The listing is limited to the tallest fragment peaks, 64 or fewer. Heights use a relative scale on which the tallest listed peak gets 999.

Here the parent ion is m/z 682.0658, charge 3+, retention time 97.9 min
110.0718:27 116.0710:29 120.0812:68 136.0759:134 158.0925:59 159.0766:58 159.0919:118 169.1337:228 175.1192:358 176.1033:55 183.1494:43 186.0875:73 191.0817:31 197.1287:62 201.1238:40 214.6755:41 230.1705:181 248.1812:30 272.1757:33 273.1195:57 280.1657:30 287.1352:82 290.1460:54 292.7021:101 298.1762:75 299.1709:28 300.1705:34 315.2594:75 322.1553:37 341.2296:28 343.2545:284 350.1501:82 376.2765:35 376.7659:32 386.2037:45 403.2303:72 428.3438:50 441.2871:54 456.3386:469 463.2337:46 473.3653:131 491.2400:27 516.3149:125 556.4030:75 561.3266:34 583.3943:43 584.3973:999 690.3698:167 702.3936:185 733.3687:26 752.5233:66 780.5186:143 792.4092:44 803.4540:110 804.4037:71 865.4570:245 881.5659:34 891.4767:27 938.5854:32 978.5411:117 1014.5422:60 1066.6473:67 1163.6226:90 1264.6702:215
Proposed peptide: [+229.1629]-LIQPVTGQLYWLLDR (near certain, 99%)
Elemental formula: C94[13C]4H155N22[15N]O24; Theoretical neutral mass: 2043.1720 Da; Share of listed intensity explained: 80%; Backbone bonds with an ion: 13 of 14; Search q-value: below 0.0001; Order not fixed by the main ion series: P4-V5
Labelled peaks: 136.0759 -> imm. Y, 158.0925 -> y1-17, 159.0766 -> int. TG, 159.0919 -> imm. W, 169.1337 -> int. PV-28, 175.1192 -> y1, 186.0875 -> int. GQ, 197.1287 -> int. PV, 201.1238 -> int. VT, 230.1705 -> cleaved tag, 272.1757 -> int. WL-28, 273.1195 -> y2-17, 280.1657 -> int. PVT-18, 287.1352 -> int. TGQ, 290.1460 -> y2, 298.1762 -> int. PVT, 299.1709 -> int. GQL, 300.1705 -> int. WL, 315.2594 -> a1, 322.1553 -> int. YW-28, 343.2545 -> b1, 350.1501 -> int. YW, 386.2037 -> y3-17, 403.2303 -> y3, 428.3438 -> a2, 456.3386 -> b2, 463.2337 -> int. LYW, 516.3149 -> y4, 556.4030 -> a3, 584.3973 -> b3, 702.3936 -> y5, 752.5233 -> a5, 780.5186 -> b5, 865.4570 -> y6, 881.5659 -> b6, 938.5854 -> b7, 978.5411 -> y7, 1066.6473 -> b8, 1163.6226 -> y9, 1264.6702 -> y10

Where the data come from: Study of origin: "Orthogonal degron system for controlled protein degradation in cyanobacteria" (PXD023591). Source species: Synechococcus elongatus PCC 7942 = FACHB-805. The sample: strain: PCC 7942; method: TMT labelling, nanoLC-MS/MS Q Exactive HF-X, HCD DDA; mixed conditions: uninduced, 2 h induced, 4 h induced degron system (3 replicates each). Peptides were generated by digestion with trypsin.